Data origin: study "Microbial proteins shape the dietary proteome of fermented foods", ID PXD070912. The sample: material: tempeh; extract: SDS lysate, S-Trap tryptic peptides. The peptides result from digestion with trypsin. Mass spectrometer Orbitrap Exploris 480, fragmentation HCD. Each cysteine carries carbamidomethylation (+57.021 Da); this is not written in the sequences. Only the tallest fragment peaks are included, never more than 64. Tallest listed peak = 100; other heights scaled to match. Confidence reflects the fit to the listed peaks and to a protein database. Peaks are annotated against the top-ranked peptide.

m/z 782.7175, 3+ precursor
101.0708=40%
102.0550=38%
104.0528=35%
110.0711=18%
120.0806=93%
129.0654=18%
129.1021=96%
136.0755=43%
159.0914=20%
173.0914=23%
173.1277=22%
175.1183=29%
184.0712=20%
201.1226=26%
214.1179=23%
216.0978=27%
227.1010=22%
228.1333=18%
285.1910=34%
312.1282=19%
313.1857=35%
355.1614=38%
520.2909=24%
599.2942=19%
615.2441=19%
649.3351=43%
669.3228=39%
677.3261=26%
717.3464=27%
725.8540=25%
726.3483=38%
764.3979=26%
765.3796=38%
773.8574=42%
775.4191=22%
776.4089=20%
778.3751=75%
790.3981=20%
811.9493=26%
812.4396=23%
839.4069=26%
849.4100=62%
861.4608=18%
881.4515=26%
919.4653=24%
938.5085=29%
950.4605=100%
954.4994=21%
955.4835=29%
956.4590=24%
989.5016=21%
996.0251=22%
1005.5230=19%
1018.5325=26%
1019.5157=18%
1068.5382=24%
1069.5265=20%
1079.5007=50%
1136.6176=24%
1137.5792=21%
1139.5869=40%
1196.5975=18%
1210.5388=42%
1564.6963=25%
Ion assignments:
175.1183  y1 +R
520.2909  y4 +TLM
649.3351  y5 +E
778.3751  y6 +E
849.4100  y7 +A
950.4605  y8 +T
1079.5007  y9 +E
1210.5388  y10 +M
1564.6963  y13 +PEQ
214.1179  b3 +GVG
313.1857  b4 +V
1136.6176  b11
129.1021  a2
285.1910  a4
355.1614  internal-PEQ
615.2441  internal-PEQME
101.0708  immonium Q
102.0550  immonium E
104.0528  immonium M
159.0914  immonium W
Peptide call: GVGVIGWLPEQMETAEETLMR
Confidence in the match: almost certain
Also possible: none found
Modifications: none
Formula: C102H164N26O33S2
Precursor mass error: -3.8 ppm
Intensity explained: 42%
Cleavages seen: 11 of 20
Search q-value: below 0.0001
Precursor neutral mass: 2345.131 Da
Residues the ladder does not order: G1-G3, I5-L8, P9-Q11, T18-M20